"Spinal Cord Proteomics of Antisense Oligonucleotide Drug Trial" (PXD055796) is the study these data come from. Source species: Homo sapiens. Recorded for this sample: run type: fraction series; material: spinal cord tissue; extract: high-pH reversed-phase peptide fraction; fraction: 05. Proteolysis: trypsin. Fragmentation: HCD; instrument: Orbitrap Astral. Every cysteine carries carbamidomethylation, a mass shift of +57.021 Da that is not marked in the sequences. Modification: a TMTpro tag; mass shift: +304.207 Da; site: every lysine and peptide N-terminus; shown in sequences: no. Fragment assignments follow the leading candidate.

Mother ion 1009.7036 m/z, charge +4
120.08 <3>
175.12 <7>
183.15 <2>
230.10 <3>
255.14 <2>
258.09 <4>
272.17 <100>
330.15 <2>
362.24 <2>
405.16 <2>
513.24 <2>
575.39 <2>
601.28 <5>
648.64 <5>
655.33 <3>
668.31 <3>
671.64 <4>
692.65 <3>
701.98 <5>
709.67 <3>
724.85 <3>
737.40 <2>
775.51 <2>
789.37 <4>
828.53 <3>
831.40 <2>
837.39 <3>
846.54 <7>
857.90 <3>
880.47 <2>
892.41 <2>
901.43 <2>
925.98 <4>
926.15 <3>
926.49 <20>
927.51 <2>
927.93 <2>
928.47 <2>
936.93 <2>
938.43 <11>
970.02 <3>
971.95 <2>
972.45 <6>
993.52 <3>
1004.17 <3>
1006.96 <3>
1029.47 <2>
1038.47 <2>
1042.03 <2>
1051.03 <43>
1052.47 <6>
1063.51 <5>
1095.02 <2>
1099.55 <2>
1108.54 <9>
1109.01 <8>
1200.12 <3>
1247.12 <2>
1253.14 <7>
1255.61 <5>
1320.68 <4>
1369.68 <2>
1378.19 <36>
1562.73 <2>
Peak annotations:
m/z 938.43: y8
m/z 1108.54: y10
m/z 1109.01: b17²⁺
m/z 175.12: y1
m/z 1052.47: b16²⁺
m/z 972.45: b15²⁺
m/z 648.64: b15³⁺
m/z 701.98: b16³⁺
m/z 601.28: b13³⁺
m/z 1255.61: y11
m/z 789.37: b11²⁺
m/z 724.85: b10²⁺
m/z 120.08: immonium F
m/z 857.90: b12²⁺
m/z 837.39: y7
m/z 668.31: b9²⁺
m/z 831.40: b5
m/z 936.93: b14²⁺
m/z 513.24: b7²⁺
m/z 927.93: b14-H2O²⁺
m/z 362.24: b1
m/z 405.16: int PCF
m/z 892.41: b13-H2O²⁺
Peptide matches:
1. GPCPDGHFYLEHSAACLPCFCFGITSVCQSTR (prob. 99%)
Mods: only the fixed ones
Molecular formula: C168[13C]7H260N46[15N]2O52S5
Precursor error: -2.5 ppm
Share of listed intensity explained: 25%
Cleavages seen: 17 of 31
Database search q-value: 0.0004
Protein: Basement membrane-specific heparan sulfate proteoglycan core protein (HSPG2, P98160)
Protein positions: 503-534
Taxon: Homo sapiens
Measured neutral mass: 4034.785 Da
Residues whose order the peaks leave open: P2-D5, G6-H7, F8-Y9, P18-C21, G23-I24, S26-T31